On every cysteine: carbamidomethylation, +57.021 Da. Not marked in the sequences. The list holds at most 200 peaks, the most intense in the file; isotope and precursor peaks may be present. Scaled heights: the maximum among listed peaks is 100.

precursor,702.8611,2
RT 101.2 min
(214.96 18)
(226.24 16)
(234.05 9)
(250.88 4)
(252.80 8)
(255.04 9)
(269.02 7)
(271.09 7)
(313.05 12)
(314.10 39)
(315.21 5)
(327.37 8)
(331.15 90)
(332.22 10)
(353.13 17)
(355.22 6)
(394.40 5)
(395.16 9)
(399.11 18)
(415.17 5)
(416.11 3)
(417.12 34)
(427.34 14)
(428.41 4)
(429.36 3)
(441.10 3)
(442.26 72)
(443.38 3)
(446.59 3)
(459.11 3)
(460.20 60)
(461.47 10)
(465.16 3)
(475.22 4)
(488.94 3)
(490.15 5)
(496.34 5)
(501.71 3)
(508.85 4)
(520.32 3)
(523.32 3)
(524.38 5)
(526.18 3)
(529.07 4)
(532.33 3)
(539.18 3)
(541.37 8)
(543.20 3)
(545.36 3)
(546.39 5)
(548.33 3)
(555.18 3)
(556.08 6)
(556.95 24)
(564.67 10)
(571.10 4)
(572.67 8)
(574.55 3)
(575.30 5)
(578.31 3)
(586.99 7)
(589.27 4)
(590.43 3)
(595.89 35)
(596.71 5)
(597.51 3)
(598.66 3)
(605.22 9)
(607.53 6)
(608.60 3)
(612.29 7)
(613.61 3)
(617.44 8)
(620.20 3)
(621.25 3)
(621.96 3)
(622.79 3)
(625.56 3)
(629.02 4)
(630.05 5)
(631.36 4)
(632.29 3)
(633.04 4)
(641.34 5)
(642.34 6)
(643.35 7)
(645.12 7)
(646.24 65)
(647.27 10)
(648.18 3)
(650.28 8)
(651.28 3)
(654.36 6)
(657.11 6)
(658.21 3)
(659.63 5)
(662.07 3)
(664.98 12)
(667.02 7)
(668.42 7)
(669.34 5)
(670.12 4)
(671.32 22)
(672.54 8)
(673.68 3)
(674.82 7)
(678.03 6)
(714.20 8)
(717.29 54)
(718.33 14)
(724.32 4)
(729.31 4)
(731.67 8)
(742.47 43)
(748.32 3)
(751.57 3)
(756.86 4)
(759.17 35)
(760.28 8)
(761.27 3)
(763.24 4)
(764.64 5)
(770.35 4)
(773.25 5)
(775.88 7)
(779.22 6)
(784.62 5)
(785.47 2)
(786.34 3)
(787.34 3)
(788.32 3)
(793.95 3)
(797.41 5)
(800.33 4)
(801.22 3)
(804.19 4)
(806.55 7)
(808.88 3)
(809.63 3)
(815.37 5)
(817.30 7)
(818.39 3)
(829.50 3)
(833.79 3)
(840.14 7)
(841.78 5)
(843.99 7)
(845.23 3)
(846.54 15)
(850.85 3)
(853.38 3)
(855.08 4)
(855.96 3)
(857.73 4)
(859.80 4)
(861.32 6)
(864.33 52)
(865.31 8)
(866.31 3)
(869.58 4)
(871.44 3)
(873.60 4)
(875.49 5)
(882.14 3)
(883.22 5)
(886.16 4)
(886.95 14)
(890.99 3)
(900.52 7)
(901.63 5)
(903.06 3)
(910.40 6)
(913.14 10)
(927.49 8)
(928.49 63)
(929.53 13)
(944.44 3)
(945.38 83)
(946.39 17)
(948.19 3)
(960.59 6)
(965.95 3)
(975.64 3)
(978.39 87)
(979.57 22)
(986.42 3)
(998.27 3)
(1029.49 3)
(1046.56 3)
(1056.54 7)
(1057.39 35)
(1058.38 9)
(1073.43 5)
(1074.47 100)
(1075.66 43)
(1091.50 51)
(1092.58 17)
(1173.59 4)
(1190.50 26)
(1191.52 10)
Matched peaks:
b2 214.96
y2 234.05
y3-H2O 313.05
b3 314.10
y3 331.15
a4 399.11
y4 460.20
b5 541.37
y10++ 595.89
y5 646.24
y5 isotope 647.27
b6-NH3 671.32
y6 717.29
y6 isotope 718.33
y7 864.33
y7 isotope 865.31
b8 945.38
b8 isotope 946.39
y8 978.39
y8 isotope 979.57
b9-NH3 1057.39
b9-NH3 isotope 1058.38
y9-H2O 1073.43
b9 1074.47
b9 isotope 1075.66
y9 1091.50
y9 isotope 1092.58
y10 1190.50
y10 isotope 1191.52
Top hit: DVVLNFAWEPKS
Assignment confidence: confident, 99%
Competing matches: none in contention
Mods: none
Precursor mass error: -0.6 ppm
Bond coverage: 9 of 11
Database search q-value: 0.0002
Neutral mass: 1403.708 Da
Order not shown by the fragments: D1-V2, K11-S12

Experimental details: The sample is from Schizosaccharomyces pombe OY26. Experimental condition: strain: oy26; material: whole cell lysate; extract: in-gel digest with AspN. enzyme=Asp-N. Tandem mass spectra were obtained on LTQ Orbitrap Elite by means of CID fragmentation. Fragment tolerance: 0.5 m/z.